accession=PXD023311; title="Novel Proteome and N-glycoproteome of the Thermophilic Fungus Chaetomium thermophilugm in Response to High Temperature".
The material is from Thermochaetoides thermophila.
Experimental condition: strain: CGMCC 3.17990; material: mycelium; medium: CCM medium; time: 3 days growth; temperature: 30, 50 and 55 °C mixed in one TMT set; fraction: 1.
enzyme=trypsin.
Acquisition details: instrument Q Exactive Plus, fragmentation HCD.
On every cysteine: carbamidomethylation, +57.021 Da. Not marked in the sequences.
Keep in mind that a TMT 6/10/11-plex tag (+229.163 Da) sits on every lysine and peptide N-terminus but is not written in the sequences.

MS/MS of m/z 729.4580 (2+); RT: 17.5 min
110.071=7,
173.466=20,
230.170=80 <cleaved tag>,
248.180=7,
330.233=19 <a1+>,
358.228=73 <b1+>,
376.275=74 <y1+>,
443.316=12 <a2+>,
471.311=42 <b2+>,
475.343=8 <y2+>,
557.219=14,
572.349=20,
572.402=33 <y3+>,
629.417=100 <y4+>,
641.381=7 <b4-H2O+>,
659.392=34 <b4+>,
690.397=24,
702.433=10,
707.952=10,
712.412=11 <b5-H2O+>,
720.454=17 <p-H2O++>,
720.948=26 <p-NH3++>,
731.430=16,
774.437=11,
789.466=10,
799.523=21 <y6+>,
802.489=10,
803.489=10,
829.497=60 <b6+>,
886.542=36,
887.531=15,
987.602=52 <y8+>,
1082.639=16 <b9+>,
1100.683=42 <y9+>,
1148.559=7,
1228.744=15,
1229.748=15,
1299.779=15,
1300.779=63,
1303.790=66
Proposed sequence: QITSAVGPVK [0.99]
Mods: only the fixed ones
Theoretical neutral mass: 1456.9019 Da
Intensity explained: 64%
Backbone bonds with an ion: 7 of 9
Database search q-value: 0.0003
From protein: Nucleoporin POM34 (POM34, G0S7R3)
Species: Chaetomium thermophilum
Measured neutral mass: 1456.901 Da